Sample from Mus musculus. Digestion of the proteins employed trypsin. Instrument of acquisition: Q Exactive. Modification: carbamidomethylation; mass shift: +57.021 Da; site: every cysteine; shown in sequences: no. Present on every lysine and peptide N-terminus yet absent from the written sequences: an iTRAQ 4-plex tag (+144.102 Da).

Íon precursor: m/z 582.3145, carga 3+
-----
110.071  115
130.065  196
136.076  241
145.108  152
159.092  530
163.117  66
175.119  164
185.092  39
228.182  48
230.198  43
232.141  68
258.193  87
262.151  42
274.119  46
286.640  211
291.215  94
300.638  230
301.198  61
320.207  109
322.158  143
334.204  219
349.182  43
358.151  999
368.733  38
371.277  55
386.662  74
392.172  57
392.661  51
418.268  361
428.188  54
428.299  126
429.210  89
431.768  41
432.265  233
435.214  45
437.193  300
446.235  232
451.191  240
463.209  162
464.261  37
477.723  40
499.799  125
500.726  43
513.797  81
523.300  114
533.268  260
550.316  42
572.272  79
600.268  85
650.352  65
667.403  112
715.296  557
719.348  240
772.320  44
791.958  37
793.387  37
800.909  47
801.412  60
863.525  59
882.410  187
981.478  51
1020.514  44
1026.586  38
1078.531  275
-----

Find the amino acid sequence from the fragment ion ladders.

The 3+ precursor at m/z 582.3145 corresponds to a neutral mass of 1743.922 Da.

The y ladder begins at 19.018 (water plus a proton) and is read from the C-terminus:
y1 175.119: +156.101 = R
y2 262.151: +87.032 = S
y3 349.182: +87.031 = S
y4 446.235: +97.053 = P
y5 533.268: +87.033 = S
y6 719.348: +186.080 = W
y7 882.410: +163.062 = Y
y8 981.478: +99.068 = V
y9 1078.531: +97.053 = P
The gap from the last y ion to the whole peptide (MH+) is 666.40, which corresponds to a gap, not read here

b series, reading in from the N-terminus, initial value a proton (1.007):
b1 232.141: +231.134 = S with the terminal +144.10
b3 667.403: +435.262 = possibly K(+144.10) + Y
b5 863.525: +196.122 = possibly P + V
b6 1026.586: +163.061 = Y

Reading, N- to C-terminus: S[435.262 Da]PVYWSPSSR (unresolved stretches are given as masses).

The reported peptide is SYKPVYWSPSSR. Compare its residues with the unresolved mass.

The gap of 435.262 is YK[iTRAQ4plex], calculated 435.260.
Peptide mass: 1743.919 Da (calculated).

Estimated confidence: firm, 99%
Fragment annotation: 136.076 (immonium Y); 145.108 (tag ion); 159.092 (immonium W); 175.119 (y1); 232.141 (b1); 262.151 (y2); 334.204 (b3++); 349.182 (y3); 429.210 (y4-NH3); 432.265 (b5++); 446.235 (y4); 513.797 (b6++); 533.268 (y5); 650.352 (b8++); 667.403 (b3); 719.348 (y6); 863.525 (b5); 882.410 (y7); 981.478 (y8); 1026.586 (b6); 1078.531 (y9)